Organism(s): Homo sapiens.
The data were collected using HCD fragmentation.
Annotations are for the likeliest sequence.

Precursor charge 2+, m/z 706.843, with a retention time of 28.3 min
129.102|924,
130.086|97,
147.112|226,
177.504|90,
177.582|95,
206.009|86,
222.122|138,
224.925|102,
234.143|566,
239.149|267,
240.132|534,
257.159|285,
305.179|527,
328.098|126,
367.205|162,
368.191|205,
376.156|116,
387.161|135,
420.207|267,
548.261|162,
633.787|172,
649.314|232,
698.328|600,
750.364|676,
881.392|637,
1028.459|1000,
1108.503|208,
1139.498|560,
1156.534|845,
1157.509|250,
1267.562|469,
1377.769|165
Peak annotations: {"129.102": "y1-H2O", "130.086": "y1-NH3", "147.112": "y1", "234.143": "y2", "239.149": "b2-H2O", "240.132": "b2-NH3", "257.159": "b2", "305.179": "y3", "367.205": "b3-H2O", "368.191": "b3-NH3", "420.207": "y4", "548.261": "y5", "633.787": "b11++", "649.314": "y6", "698.328": "prec-NH3++", "750.364": "y7", "881.392": "y8", "1028.459": "y9", "1108.503": "b9", "1139.498": "y10-NH3", "1156.534": "y10", "1267.562": "y11-NH3"}
Plausible peptides:
- KQQFMTTQDASK (very strong, 99%)
Intensity explained: 88%; Cleavages seen: 10 of 11; Organism: Homo sapiens; Residues whose order the peaks leave open: K1-Q2